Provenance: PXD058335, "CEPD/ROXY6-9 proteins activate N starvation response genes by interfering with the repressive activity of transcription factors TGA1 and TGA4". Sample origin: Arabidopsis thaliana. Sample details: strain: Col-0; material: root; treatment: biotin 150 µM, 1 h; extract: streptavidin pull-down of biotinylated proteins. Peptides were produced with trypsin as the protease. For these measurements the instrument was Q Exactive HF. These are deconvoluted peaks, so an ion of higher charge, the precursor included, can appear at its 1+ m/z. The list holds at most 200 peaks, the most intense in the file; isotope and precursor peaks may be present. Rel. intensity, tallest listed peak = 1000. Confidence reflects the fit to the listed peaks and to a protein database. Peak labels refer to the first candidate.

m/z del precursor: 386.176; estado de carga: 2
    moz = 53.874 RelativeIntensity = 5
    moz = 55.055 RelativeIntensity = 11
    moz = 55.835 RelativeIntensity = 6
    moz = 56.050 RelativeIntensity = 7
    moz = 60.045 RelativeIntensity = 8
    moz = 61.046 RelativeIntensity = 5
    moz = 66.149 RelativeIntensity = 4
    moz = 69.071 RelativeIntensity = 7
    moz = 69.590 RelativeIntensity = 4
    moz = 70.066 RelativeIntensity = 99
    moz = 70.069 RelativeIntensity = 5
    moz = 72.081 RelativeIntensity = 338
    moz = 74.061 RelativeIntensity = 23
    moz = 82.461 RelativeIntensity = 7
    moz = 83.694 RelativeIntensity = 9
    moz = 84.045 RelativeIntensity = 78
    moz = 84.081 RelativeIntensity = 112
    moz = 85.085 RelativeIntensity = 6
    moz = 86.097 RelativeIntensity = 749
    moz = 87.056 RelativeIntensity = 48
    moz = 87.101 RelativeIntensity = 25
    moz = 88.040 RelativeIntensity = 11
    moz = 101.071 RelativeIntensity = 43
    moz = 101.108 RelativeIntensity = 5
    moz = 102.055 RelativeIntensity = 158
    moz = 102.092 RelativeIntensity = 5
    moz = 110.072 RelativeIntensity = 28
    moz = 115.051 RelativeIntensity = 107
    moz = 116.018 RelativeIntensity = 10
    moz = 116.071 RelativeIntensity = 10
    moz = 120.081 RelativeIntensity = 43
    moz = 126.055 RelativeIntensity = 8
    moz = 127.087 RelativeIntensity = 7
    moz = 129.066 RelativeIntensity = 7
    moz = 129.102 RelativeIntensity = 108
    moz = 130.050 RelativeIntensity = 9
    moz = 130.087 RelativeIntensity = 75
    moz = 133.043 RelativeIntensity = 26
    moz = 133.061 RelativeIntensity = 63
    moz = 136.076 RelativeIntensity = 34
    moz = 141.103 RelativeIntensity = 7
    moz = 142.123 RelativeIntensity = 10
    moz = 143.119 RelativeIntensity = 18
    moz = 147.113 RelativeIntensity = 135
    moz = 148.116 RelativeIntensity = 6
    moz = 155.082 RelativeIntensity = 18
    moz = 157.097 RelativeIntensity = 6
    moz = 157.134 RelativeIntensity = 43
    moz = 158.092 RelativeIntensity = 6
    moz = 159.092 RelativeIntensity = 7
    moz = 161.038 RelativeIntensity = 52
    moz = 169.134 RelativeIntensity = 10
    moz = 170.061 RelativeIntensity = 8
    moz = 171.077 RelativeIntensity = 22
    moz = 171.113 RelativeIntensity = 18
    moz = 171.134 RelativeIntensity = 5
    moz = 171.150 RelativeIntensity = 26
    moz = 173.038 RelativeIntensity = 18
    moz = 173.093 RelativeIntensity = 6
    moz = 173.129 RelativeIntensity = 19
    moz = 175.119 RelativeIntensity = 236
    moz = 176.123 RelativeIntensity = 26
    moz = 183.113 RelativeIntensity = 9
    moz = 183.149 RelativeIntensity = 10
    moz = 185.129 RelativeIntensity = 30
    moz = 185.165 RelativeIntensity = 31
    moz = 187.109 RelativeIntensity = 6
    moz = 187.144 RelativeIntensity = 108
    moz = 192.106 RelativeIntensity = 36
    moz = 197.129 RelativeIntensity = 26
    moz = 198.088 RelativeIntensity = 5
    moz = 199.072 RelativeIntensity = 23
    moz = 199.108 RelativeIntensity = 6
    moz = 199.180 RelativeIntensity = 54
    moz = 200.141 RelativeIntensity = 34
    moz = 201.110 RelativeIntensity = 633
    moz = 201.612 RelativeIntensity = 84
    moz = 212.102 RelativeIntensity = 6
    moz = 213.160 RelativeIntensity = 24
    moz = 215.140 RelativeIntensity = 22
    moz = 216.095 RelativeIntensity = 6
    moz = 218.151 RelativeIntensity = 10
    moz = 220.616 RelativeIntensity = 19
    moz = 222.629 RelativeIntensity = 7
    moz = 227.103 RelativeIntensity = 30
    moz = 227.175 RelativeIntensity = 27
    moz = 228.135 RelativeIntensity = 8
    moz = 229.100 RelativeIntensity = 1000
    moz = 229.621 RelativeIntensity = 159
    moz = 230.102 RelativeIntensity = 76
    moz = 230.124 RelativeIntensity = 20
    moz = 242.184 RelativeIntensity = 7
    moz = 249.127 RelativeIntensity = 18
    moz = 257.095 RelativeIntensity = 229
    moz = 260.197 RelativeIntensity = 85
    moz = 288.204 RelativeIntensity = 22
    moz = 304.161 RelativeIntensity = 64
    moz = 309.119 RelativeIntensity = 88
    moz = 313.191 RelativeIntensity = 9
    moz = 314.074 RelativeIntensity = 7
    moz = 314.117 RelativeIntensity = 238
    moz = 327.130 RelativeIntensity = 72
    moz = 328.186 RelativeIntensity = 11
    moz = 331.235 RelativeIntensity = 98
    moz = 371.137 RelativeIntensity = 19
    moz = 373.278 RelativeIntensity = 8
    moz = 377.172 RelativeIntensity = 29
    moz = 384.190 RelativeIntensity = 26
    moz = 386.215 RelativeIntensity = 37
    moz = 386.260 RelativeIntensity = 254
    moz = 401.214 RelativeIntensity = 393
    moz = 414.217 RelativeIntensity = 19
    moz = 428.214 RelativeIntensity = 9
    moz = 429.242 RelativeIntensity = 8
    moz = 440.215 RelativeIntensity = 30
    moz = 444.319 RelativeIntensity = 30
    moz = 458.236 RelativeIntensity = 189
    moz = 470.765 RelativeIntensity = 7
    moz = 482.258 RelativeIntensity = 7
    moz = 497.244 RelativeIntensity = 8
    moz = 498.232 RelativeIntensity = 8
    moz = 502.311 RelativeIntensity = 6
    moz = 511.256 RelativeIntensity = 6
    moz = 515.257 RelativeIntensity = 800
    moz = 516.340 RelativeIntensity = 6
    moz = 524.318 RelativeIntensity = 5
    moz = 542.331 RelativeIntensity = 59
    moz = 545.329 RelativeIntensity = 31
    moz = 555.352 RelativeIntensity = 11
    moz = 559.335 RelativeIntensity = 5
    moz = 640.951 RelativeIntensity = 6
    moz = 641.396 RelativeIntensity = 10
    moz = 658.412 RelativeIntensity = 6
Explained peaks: 70.066 imm P, 84.045 imm E-H2O, 86.097 imm L/I, 87.056 int. GG-CO, 87.101 imm L/I M+1, 102.055 imm E, 115.051 int. GG, 116.018 a1, 127.087 int. GP-CO, 143.119 int. LG-CO, 155.082 int. GP, 158.092 y1-NH3, 171.113 int. LG, 175.119 y1, 176.123 y1 M+1, 199.108 int. PE-CO, 212.102 int. GGP, 220.616 y4-H2O^2+, 227.103 int. PE, 228.135 int. LGG, 229.100 a2, 229.621 y4^2+, 230.102 a2 M+1, 230.124 y4^2+ M+1, 249.127 y5-H2O^2+, 257.095 b2, 304.161 y2, 314.117 b3, 371.137 b4, 377.172 precursor-H2O^2+, 384.190 y3-NH3, 401.214 y3, 458.236 y4, 497.244 y5-H2O, 498.232 y5-NH3, 515.257 y5
Putative peptide: C(pyrocam)LGGPER (weak, 60%)